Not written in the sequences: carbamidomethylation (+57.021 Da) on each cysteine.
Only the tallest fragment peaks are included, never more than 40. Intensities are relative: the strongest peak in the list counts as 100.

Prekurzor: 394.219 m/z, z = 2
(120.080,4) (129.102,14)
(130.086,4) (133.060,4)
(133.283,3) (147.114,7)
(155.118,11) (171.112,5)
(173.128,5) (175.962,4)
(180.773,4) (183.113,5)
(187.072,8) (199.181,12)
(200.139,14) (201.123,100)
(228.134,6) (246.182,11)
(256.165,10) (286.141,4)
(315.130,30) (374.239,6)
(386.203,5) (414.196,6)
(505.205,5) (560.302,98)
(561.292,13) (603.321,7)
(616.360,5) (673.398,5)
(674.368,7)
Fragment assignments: y1 +K 147.114 | y2 +V 246.182 | y3 +Q 374.239 | y5 +GE 560.302 | y6 +I 673.398 | b2 +NI 228.134 | b4 +GE 414.196 | y1-H2O 129.102 | y1-NH3 130.086 | a2 200.139 | a4 386.203 | int(GEQ) 315.130
Top hit: NIGEQVK
Certainty: very high, 98%
PTMs: none
Formula: C33H58N10O12
Theoretical neutral mass: 786.4236 Da
Bond coverage: 5 of 6
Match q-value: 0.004
Source protein: Biotin carboxylase (lpg1829, Q5ZUG9)
Protein positions: 621-627
Precursor neutral mass: 786.423 Da

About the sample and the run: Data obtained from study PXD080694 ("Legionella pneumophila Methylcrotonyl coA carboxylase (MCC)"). Species listed for the study: Legionella pneumophila subsp. pneumophila and Legionella pneumophila subsp. pneumophila str. Philadelphia 1. The sample: strain: Philadelphia 1 (ATCC 33152); extract: StrepXT affinity purification, SDS-PAGE gel band. Proteolytic enzyme: trypsin. Measurements were performed with Orbitrap Exploris 240 as the instrument.